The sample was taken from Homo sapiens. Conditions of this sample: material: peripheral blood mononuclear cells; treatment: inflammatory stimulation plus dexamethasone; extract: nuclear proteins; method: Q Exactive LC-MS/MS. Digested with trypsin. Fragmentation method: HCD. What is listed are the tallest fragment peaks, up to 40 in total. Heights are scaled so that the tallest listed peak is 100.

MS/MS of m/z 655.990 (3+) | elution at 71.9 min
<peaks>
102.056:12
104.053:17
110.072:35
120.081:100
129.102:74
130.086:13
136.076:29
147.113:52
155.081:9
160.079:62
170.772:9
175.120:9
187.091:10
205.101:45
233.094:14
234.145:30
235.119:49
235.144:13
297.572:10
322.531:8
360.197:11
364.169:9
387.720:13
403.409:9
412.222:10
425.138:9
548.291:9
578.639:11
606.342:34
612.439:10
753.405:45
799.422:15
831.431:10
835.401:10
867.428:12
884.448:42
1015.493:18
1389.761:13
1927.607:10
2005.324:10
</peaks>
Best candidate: MTPHEKQVMMFSATLSK (90%)
Formula: C85H140N22O25S3 | Monoisotopic mass: 1964.9522 Da | Bonds covered: 7 of 16 | Protein match: Spliceosome RNA helicase DDX39B (DDX39B, Q13838) | Residues: 217-233 | Taxon: Homo sapiens | Precursor neutral mass: 1964.948 Da
Fragment annotation: imm(E) = 102.056, imm(M) = 104.053, imm(H) = 110.072, imm(F) = 120.081, y1-H2O = 129.102, y1-NH3 = 130.086, y1 = 147.113, a2 = 205.101, b2 = 233.094, y2 = 234.145, int(PH) = 235.119, y6 = 606.342, y7 = 753.405, y15^2+ = 867.428, y8 = 884.448, y9 = 1015.493